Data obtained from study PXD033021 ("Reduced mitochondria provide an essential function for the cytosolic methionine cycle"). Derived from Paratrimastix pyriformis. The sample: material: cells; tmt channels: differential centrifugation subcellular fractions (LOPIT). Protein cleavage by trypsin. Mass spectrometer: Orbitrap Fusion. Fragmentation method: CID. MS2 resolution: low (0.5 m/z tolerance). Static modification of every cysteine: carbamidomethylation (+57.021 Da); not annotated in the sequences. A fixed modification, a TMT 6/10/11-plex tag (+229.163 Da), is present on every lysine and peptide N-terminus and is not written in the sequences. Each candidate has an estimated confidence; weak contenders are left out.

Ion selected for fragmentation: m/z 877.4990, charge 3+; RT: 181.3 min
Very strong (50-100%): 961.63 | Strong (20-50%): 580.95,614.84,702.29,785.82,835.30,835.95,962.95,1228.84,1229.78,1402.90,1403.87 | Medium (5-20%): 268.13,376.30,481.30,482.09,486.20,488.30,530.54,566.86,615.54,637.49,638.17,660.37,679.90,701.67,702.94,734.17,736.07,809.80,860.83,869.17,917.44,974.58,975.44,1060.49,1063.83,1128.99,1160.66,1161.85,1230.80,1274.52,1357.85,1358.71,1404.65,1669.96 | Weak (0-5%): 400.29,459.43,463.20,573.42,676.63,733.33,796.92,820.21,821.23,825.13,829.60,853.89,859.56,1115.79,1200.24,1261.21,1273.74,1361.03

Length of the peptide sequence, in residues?
20 amino acid residues.

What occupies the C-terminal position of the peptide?
Lysine, written K.

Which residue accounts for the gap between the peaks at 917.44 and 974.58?
Peak-to-peak difference 57.14; matches glycine (G), residue mass 57.02.

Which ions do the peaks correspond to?
376.30 = y1 +K, 463.20 = y2 +S, 961.63 = y6, 481.30 = y6^2+, 1060.49 = y7 +V, 1228.84 = y9 +PA, 614.84 = y9^2+, 1357.85 = y10 +E, 736.07 = y11^2+ +L, 400.29 = b2 +GL, 917.44 = b7, 974.58 = b8 +G, 1160.66 = b9 +W, 580.95 = b9^2+, 1273.74 = b10 +L, 637.49 = b10^2+, 1402.90 = b11 +E, 702.29 = b11^2+, 785.82 = b13^2+ +PA, 1669.96 = b14 +V, 835.95 = b14^2+, 573.42 = y3-H2O, 820.21 = y12-H2O^2+, 1161.85 = b9 isotope, 1358.71 = y10 isotope, 1403.87 = b11 isotope

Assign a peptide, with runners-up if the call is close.
1. GLYGLLAGWLEPAVPLCQSK (prob. 0.99)